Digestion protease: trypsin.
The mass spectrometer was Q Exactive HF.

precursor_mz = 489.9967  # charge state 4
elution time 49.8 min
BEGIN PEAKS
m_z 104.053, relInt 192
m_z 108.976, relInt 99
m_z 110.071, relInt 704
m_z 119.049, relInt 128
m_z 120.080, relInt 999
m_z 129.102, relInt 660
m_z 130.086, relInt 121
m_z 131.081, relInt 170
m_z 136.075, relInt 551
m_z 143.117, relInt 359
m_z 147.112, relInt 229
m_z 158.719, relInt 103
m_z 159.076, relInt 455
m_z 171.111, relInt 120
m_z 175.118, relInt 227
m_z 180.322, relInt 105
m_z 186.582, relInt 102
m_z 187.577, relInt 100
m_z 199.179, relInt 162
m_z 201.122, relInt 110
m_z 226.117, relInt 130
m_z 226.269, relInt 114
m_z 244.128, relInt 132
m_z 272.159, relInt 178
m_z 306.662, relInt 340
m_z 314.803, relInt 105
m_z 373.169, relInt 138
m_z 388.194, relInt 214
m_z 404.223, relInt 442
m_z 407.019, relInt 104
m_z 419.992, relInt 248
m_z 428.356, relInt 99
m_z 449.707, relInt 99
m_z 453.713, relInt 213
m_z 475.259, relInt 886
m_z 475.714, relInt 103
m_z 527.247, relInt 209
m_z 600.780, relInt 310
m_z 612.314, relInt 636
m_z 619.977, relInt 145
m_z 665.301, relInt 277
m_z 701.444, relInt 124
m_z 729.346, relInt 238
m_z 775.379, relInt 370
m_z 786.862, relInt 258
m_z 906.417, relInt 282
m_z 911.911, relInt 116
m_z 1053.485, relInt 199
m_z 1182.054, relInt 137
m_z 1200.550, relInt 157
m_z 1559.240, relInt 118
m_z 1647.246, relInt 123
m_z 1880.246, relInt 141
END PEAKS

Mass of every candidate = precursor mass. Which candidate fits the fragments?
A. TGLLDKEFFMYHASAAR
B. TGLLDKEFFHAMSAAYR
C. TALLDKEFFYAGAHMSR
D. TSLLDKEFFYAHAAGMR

Result: A, TGLLDKEFFMYHASAAR. Per candidate, the matched b and y ions number 18 for A, 12 for B, 2 for C and 1 for D.

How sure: confident
Ion assignments:
  175.118 y1
  404.223 y4
  475.259 y5
  612.314 y6
  306.662 y6 2+
  775.379 y7
  388.194 y7 2+
  906.417 y8
  453.713 y8 2+
  1053.485 y9
  527.247 y9 2+
  1200.550 y10
  600.780 y10 2+
  665.301 y11 2+
  729.346 y12 2+
  786.862 y13 2+
  159.076 b2
  272.159 b3
  131.081 a2
  143.117 internal GL-CO
  171.111 internal GL
  244.128 internal DK
  373.169 internal DKE
  104.053 immonium M
  110.071 immonium H
  120.080 immonium F
  136.075 immonium Y